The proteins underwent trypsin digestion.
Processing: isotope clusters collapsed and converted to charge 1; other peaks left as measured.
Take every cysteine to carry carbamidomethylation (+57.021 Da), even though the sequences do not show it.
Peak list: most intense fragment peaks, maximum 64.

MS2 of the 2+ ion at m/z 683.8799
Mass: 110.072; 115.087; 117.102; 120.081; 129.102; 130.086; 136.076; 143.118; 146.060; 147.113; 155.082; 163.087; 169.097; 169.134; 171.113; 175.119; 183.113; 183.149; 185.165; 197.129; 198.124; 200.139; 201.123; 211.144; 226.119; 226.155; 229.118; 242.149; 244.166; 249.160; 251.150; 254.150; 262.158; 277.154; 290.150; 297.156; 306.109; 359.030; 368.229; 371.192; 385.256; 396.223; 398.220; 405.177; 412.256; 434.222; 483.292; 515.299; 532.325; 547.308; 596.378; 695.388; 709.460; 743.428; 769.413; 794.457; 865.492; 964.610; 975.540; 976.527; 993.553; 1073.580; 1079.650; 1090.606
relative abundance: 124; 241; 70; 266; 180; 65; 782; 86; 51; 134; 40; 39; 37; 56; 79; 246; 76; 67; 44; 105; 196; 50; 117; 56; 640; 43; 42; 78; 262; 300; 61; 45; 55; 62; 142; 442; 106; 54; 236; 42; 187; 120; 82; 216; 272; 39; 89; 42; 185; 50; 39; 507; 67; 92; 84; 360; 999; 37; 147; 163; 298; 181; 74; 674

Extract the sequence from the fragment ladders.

At charge 2+, a precursor m/z of 683.8799 gives a neutral mass of 1365.745 Da.

y fragments, read from the C-terminus, starting with one water and one proton (19.018):
y1 175.119: +156.101 = R
y3 385.256: +210.137 = possibly L/I + P (order not shown)
y4 532.325: +147.069 = F
y5 695.388: +163.063 = Y
y6 794.457: +99.069 = V
y7 865.492: +71.035 = A
y8 993.553: +128.061 = Q
y9 1090.606: +97.053 = P
The gap from the last y ion to the whole peptide (MH+) is 276.15, which corresponds to possibly L/I + Y (order not shown)

That gives (276.15 Da)PQAVYF(210.137 Da)R; these steps do not settle the rest.

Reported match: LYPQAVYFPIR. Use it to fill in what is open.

LY accounts for the 276.15 gap (calc. 276.147).
PI accounts for the 210.137 gap (calc. 210.137).
Calculated mass 1365.745 Da; observed 1365.745 Da.

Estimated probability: 99%
Fragment assignments:
  865.492 y7
  136.076 Imm-Y
  1090.606 y9
  226.119 internal PQ
  695.388 y5
  297.156 internal PQA
  794.457 y6
  249.160 a2
  993.553 y8
  120.081 Imm-F
  175.119 y1
  368.229 y3-NH3
  198.124 internal PQ-CO
  385.256 y3
  532.325 y4
  1073.580 y9-NH3
  976.527 y8-NH3
  396.223 internal PQAV
  143.118 internal AV-CO
  171.113 internal AV
  183.149 internal PI-CO
  277.154 b2
  211.144 internal PI
  515.299 y4-NH3